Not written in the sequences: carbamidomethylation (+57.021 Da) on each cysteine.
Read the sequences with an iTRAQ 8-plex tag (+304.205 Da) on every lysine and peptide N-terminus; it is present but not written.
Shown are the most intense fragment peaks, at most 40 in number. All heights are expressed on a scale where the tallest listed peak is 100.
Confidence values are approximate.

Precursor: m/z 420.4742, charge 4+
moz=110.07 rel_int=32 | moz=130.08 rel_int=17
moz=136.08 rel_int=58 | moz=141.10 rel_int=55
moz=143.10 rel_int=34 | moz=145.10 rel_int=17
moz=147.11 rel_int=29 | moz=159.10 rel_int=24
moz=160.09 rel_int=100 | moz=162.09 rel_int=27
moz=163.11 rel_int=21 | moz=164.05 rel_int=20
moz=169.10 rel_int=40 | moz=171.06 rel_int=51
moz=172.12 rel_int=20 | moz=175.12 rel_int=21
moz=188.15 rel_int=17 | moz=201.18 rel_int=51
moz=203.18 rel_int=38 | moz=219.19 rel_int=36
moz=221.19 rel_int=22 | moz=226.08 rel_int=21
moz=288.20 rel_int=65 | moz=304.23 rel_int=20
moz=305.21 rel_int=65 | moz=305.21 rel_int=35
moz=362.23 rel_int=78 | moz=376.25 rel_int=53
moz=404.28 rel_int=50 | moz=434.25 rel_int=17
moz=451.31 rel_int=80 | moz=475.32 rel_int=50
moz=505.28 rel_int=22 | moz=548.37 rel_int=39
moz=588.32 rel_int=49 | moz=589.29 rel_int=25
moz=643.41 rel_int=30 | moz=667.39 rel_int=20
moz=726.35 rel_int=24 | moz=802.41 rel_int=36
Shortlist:
1. AFYAPVHADDLR (prob. 90%)
Modified residues: only the fixed ones | Theoretical neutral mass: 1677.8782 Da | Bonds covered: 5 of 11 | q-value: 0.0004 | Protein: Solute carrier family 12 member 2 (Slc12a2, P55012) | Location: 846-857 | Protein's organism: Mus musculus | Precursor neutral mass: 1677.868 Da
Annotated peaks: 288.20 = y2; 136.08 = immonium Y; 376.25 = b1; 305.21 = intact tag; 110.07 = immonium H; 589.29 = y5; 726.35 = y6; 175.12 = y1

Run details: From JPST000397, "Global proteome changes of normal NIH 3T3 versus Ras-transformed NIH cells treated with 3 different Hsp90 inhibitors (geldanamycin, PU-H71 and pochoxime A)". Organism of origin: Mus musculus. Recorded for this sample: material: cultured fibroblast cells; time: 24 h treatment; medium: DMEM with 10% fetal bovine serum; mixed in run: normal NIH-3T3 and Ras-transformed NIH-3T3 cells treated with vehicle (DMSO), geldanamycin, PU-H71 or pochoxime A. Digest: trypsin. The instrument was TripleTOF 5600.